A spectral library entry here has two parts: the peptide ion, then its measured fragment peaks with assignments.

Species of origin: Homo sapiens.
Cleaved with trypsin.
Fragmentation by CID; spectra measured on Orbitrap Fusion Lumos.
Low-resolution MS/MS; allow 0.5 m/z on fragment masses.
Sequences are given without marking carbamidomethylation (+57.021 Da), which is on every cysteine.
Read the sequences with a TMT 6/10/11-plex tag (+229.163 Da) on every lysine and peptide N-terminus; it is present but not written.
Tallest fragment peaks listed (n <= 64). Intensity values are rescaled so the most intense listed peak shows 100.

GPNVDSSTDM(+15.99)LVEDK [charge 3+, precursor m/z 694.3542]
376.4/20 [y1]
377.3/5 [y1 iso1]
473.4/3 [y2-H2O]
491.4/34 [y2]
492.4/10 [y2 iso1]
504.4/3
548.2/3
552.2/6
593.6/3
597.5/9 [b4]
598.6/7
602.5/13 [y3-H2O]
603.5/6
608.0/4
616.3/3
616.9/9
619.5/5
620.5/78 [y3]
621.5/36 [y3 iso1]
625.7/56 [b10²⁺]
649.9/4
650.6/5
659.2/7
661.8/3
663.1/13
664.2/5
667.5/16
668.6/8
672.1/6
672.9/6
673.6/51
676.7/8
678.9/3
681.9/16 [b11²⁺]
682.6/66
685.8/8 [y10²⁺]
699.8/3
701.5/3 [y4-H2O]
712.5/7 [b5]
713.7/9
717.8/6
719.5/28 [y4]
720.6/15 [y4 iso1]
722.4/4 [b12-H2O²⁺]
723.1/12
731.4/25 [b12²⁺]
732.0/100
787.5/3
789.9/5
795.8/5
796.5/31
799.5/6 [b6]
800.5/6
832.7/7 [y5]
833.6/3 [y5 iso1]
853.8/11 [b14²⁺]
865.5/3
886.5/4 [b7]
887.5/4
922.5/3
1103.6/3
1249.7/5 [b10]
1250.6/6
1363.8/4
Match probability: 99%

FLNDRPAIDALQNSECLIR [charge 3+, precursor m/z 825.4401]
377.3/4 [b1]
438.4/10 [b5²⁺]
478.8/2
490.4/4 [b2]
553.4/3
561.4/8 [y4]
562.4/3 [y4 iso1]
565.1/3
578.8/3
587.6/3
627.7/2
636.6/100 [b9²⁺]
672.2/7 [b10²⁺]
690.5/2 [y5]
714.6/3
719.5/18 [b4]
720.5/9 [b4 iso1]
728.7/8 [b11²⁺]
777.5/4 [y6]
778.6/3
783.5/2 [b12-H2O²⁺]
792.4/5
793.1/8
795.7/9
801.2/3
811.8/2
849.5/2 [b13²⁺]
850.1/5
858.6/5 [b5-NH3]
859.6/3 [b5-NH3 iso1]
870.1/7
878.8/34 [y15²⁺]
879.6/3
891.5/6 [y7]
892.6/5
949.1/4
957.5/2 [b15²⁺]
958.1/12
976.3/2
993.4/5
1002.6/3 [y8-NH3]
1019.6/5 [y8]
1020.6/3 [y8 iso1]
1024.0/4
1026.7/3 [b7-NH3]
1038.1/7
1049.3/3
1050.1/5
1094.6/12
1114.8/3
1123.7/5
1132.7/3 [y9]
1133.7/3 [y9 iso1]
1151.1/13 [b18²⁺]
1152.3/3
1159.4/24
1160.4/13
1161.1/10
1203.7/30 [y10]
1204.7/33
1205.8/2
1319.8/5
1600.0/4 [y14]
1600.9/7
Match probability: 99%

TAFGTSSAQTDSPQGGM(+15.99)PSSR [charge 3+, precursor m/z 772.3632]
400.8/21
446.3/86 [y4]
466.8/26 [y9²⁺]
467.9/11
504.3/7
510.2/11 [y10²⁺]
513.3/25
556.7/12
567.9/8 [y11²⁺]
573.9/10
576.3/15
582.5/7 [b10-H2O²⁺]
591.3/20 [b10²⁺]
593.5/9
618.3/8 [y12²⁺]
632.4/8 [y6-H2O]
639.9/11 [b11-H2O²⁺]
643.5/10
648.9/7 [b11²⁺]
650.4/14 [y6]
673.3/7 [y13-H2O²⁺]
676.3/7
682.5/13 [y13²⁺]
683.5/12
692.5/35 [b12²⁺]
700.3/11
707.4/41 [b5 or y7]
708.5/17
712.5/7
719.0/9
723.6/13
726.3/7
736.3/13
739.6/37
740.4/100
741.7/12
742.4/9
743.4/16
745.3/14
748.1/9
751.2/23
754.4/84
755.5/11
757.4/12
760.5/57
763.4/19
800.5/18
804.9/14 [y16²⁺ or b14²⁺]
833.5/19 [b15²⁺]
837.6/7
853.1/13 [b16-H2O²⁺]
862.0/12 [b16²⁺]
881.5/7 [b7]
901.0/9
926.6/46 [b17-H2O²⁺]
932.5/42 [y9]
935.5/61 [b17²⁺]
952.5/15 [b8]
1019.5/23 [y10]
1080.6/18 [b9]
1134.8/13
1181.7/8 [b10]
1296.7/13 [b11]
1383.8/24 [b12]
Match probability: 99%

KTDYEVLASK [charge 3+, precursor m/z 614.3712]
230.2/5
353.6/3
366.3/3
376.3/17 [y1]
401.7/5
402.4/100 [b3²⁺]
443.9/5
452.8/4
463.4/42 [y2]
469.4/10
483.9/8 [b4²⁺]
501.3/5
505.4/4
516.6/4
534.5/78 [y3]
539.3/3
542.9/4
548.4/88 [b5²⁺]
550.5/7
551.9/4
560.9/32
573.7/3
578.4/5
581.6/4
582.4/37
584.0/16
587.4/8 [b1]
588.9/3 [b6-H2O²⁺]
593.1/44
594.3/4
595.3/4
596.5/8
598.0/87 [b6²⁺]
599.3/6
599.9/7
602.6/14
605.5/9
608.5/10 [prec-H2O³⁺]
640.4/6
645.4/4
646.5/4
647.5/45 [y4]
648.5/5 [y4 iso1]
654.5/76 [b7²⁺]
668.6/9
690.0/44 [b8²⁺]
724.5/5
733.4/12 [b9²⁺]
739.5/5
746.6/22 [y5]
803.5/4 [b3]
806.6/8
833.7/7
834.8/4
842.3/40
843.2/25
844.1/22
875.6/5 [y6]
904.5/5
937.6/5
1038.7/31 [y7]
1039.7/4 [y7 iso1]
1095.7/5 [b5]
1194.8/4 [b6]
Match probability: 99%

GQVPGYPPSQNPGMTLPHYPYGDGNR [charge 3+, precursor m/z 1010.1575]
346.3/12 [y3]
387.3/4 [a2]
415.3/7 [b2]
486.3/5 [a3]
514.3/25 [b3]
524.3/8
545.2/3
588.4/17 [y10²⁺]
644.9/3 [y11²⁺]
668.4/7 [b5]
678.1/8 [b11²⁺]
746.5/4
754.6/5
760.5/6
778.4/62 [y7]
779.4/3 [y7 iso1]
803.6/14 [a6]
830.6/8
831.5/98 [b6]
832.5/6 [b6 iso1]
838.0/24 [y15²⁺]
841.6/4
886.5/4
892.5/14
893.5/4
895.1/4 [y16²⁺]
897.4/3
910.6/5 [b7-H2O]
941.5/21 [y8]
977.7/4
989.0/5
992.1/3
1030.6/4
1044.6/15 [b18²⁺]
1078.6/6 [y9]
1090.8/9 [y20-H2O²⁺]
1099.7/39 [y20²⁺]
1112.2/21
1117.1/5 [b19-H2O²⁺]
1126.2/45 [b19²⁺]
1127.7/4
1175.6/100 [y10]
1176.6/10 [y10 iso1]
1209.7/4 [y22²⁺]
1210.7/3
1240.7/13 [b10]
1249.4/6
1256.4/4 [b21²⁺]
1258.2/30 [y23²⁺]
1288.7/11 [y11]
1338.2/12
1342.2/42 [b23²⁺]
1346.9/4
1354.8/36 [b11]
1355.7/6 [b11 iso1]
1389.8/10 [y12]
1436.5/3
1520.8/4 [y13]
1639.9/4 [b14]
1674.8/11 [y15]
1737.8/4
1741.0/7 [b15]
1852.9/4
1854.0/21 [b16]
Match probability: 99%